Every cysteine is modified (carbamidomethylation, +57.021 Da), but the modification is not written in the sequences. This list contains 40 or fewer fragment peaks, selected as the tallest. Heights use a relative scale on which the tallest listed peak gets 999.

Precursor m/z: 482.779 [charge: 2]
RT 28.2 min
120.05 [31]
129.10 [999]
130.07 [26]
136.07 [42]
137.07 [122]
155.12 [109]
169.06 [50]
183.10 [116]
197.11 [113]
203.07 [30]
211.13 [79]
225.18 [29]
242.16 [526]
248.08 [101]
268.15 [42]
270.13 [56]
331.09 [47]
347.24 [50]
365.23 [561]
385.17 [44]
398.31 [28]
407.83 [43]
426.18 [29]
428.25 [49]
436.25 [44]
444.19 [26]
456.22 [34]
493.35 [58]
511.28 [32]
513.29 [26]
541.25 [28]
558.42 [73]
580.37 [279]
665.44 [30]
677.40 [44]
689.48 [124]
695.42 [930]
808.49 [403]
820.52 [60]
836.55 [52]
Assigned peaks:
m/z 137.07: y1-H2O
m/z 155.12: y1
m/z 242.16: a3
m/z 436.25: b4
m/z 511.28: y5-H2O
m/z 695.42: y6 or b7
Top candidate: VIGR(+10)SATDK(+8)
Estimated probability: 50%
Observed mass: 963.543 Da

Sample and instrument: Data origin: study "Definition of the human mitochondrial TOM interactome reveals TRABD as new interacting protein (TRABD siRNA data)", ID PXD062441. organism=Homo sapiens. Enzyme used for proteolysis: trypsin. For these measurements the instrument was Orbitrap Ascend and fragmentation was done by HCD. Expect fragment mass errors of up to 0.5 m/z.